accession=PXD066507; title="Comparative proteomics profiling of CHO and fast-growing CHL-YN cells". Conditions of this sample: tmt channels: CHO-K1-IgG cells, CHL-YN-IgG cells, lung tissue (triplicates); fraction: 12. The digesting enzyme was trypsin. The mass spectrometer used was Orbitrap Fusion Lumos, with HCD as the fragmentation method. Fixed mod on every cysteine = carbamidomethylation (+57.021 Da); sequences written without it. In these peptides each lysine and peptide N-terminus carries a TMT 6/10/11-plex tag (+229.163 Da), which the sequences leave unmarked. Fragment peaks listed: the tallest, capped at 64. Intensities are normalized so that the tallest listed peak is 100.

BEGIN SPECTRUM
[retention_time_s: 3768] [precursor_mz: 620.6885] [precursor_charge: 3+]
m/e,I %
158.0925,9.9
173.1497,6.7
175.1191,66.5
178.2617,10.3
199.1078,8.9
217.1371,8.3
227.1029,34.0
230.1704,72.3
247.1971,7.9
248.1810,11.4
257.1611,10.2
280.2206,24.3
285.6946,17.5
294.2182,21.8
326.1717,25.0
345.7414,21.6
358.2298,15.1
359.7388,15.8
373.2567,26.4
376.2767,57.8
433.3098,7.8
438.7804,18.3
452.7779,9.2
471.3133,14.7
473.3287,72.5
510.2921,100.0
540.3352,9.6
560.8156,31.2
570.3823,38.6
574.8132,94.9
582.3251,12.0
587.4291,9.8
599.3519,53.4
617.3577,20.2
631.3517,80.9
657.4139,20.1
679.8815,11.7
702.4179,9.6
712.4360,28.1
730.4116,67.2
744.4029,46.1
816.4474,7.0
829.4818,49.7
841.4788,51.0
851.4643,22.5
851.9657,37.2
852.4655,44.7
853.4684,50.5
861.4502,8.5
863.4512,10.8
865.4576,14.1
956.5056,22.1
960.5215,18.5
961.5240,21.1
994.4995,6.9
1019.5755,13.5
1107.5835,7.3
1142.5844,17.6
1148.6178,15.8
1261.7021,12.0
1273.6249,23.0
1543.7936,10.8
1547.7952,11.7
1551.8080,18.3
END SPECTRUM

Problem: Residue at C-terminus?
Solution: That is arginine (R).

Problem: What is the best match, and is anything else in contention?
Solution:
  KMWDELPEVVR - secure

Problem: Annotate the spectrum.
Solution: 510.2921 b4++ | 574.8132 b5++ | 631.3517 b6++ | 230.1704 whole tag | 175.1191 y1+ | 599.3519 y5+ | 841.4788 y7+ | 744.4029 b8++ | 227.1029 int(PE) | 712.4360 y6+ | 373.2567 y3+ | 326.1717 int(PEV) | 1273.6249 y10+ | 956.5056 y8+ | 294.2182 b1++ | 1142.5844 y9+ | 1148.6178 b5+ | 359.7388 b2++ | 1019.5755 b4+ | 582.3251 y5-NH3+ | 1261.7021 b6+ | 679.8815 b7++ | 257.1611 y2-NH3+ | 158.0925 y1-NH3+ | 587.4291 b1+ | 452.7779 b3++ | 199.1078 int(PE-CO)